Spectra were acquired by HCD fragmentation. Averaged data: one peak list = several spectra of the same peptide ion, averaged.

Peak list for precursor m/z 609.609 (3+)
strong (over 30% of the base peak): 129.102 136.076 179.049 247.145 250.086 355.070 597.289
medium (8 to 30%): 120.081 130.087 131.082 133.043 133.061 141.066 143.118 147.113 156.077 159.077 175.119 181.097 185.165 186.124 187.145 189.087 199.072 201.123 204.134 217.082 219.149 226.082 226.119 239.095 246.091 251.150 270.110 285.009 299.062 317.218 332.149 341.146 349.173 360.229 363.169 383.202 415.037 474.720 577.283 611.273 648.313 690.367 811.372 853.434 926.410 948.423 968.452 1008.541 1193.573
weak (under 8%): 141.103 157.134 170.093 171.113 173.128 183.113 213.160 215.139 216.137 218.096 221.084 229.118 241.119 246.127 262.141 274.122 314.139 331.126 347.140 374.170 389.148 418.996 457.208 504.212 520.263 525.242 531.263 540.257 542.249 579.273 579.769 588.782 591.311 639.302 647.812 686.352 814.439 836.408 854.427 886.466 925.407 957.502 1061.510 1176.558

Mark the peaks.
y1 = 133.061; y3 = 383.202; y4 = 520.263; y5 = 577.283; y6 = 690.367; y7 = 853.434; y8 = 968.452; y10 = 1193.573; y10^2 = 597.289; y11^2 = 647.812; b2 = 159.077; y2-NH3 = 229.118; y7-NH3 = 836.408; y10-NH3 = 1176.558; y10-NH3^2 = 588.782; y11-NH3^2 = 639.302; b2-H2O = 141.066; b3-H2O = 270.110; a2 = 131.082; int(SEN) = 331.126; int(GHH) = 332.149; int(PQD) = 341.146; int(NMT) = 347.140; int(PQDY) = 504.212; imm Y = 136.076; y11^2 13C = 648.313; y7 13C = 854.427

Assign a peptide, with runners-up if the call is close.
ASENMTPQDYIGHHLN (prob. 0.99)

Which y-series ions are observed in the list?
y1, y3, y4, y5, y6, y7, y8, y10 and y11.

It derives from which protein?
ATP synthase subunit a (atpB, P0AB98), residues 2 to 17.

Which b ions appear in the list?
b2.